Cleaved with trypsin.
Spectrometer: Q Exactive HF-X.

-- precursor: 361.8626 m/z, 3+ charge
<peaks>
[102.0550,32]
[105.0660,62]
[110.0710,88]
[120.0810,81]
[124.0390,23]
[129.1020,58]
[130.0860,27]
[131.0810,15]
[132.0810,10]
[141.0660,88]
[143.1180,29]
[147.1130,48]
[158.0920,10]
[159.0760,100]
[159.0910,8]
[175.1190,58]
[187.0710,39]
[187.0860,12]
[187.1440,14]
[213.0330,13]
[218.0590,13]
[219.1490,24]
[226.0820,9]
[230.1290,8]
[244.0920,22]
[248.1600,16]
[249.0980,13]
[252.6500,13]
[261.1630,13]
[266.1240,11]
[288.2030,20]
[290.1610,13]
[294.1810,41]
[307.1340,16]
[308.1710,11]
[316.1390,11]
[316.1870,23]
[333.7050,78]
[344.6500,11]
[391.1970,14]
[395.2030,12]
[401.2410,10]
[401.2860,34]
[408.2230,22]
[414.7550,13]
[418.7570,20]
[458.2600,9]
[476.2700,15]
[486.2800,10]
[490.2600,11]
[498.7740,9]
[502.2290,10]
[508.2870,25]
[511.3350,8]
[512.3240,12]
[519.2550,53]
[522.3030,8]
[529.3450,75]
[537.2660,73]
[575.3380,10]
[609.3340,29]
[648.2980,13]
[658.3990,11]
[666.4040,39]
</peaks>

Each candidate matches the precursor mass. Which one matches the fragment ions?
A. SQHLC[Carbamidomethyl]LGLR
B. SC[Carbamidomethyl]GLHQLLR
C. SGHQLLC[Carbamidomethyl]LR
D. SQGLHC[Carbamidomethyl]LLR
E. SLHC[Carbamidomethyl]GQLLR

B, peptide SC[Carbamidomethyl]GLHQLLR.

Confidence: very high
Peak annotations:
110.0710,imm(H)
158.0920,y1-NH3
175.1190,y1
288.2030,y2
308.1710,GLH internal
333.7050,y5++
401.2860,y3
418.7570,y7++
490.2600,y8-NH3++
498.7740,y8++
511.3350,y4-H2O
512.3240,y4-NH3
529.3450,y4
666.4040,y5